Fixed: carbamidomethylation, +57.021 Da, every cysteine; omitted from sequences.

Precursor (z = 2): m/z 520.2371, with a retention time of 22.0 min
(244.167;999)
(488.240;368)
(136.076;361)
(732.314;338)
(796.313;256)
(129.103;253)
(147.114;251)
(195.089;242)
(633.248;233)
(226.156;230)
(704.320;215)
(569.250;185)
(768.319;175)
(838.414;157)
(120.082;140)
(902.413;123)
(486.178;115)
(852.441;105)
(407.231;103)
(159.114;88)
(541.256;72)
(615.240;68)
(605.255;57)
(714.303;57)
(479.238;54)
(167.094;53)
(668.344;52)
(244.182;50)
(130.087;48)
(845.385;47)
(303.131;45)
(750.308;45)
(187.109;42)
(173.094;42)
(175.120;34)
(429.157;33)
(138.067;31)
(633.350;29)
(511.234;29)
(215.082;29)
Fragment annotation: imm. F 120.082; y(1)-H2O 129.103; y(1)-NH3 130.087; imm. Y 136.076; y(1) 147.114; a(2) 167.094; b(2) 195.089; b(4)++ 215.082; y(2)-H2O 226.156; y(2) 244.167; y(3) 407.231; b(4) 429.157; b(5) 486.178; precursor-CH4SO++ 488.240; precursor-H2O++ 511.234; b(6)-CH4SO 569.250; a(6) 605.255; b(6)-H2O 615.240; b(6) 633.248; b(7)-CH4SO 732.314; a(7) 768.319; b(7) 796.313; y(8)-CH4SO 838.414; y(7) 845.385; y(8) 902.413
Peptide matches: {"HGSM(+15.99)GFYPK": "99%"}
Modifications: oxidation on M4; Molecular formula: C47H66N12O13S; Intensity explained: 84%; Backbone bonds with an ion: 7 of 8; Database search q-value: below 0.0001; Organism: Trichoplusia ni; Neutral mass: 1038.460 Da; Order not shown by the fragments: S3-M4

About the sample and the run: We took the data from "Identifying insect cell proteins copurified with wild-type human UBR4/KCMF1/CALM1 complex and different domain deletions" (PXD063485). This sample is of Trichoplusia ni origin. The sample: strain: High Five cells; material: purified recombinant human UBR4/KCMF1/CALM1 complex with copurified insect proteins; extract: HisTrap affinity and size-exclusion purification. Protease: trypsin. Run on Orbitrap Exploris 480, fragmented with HCD.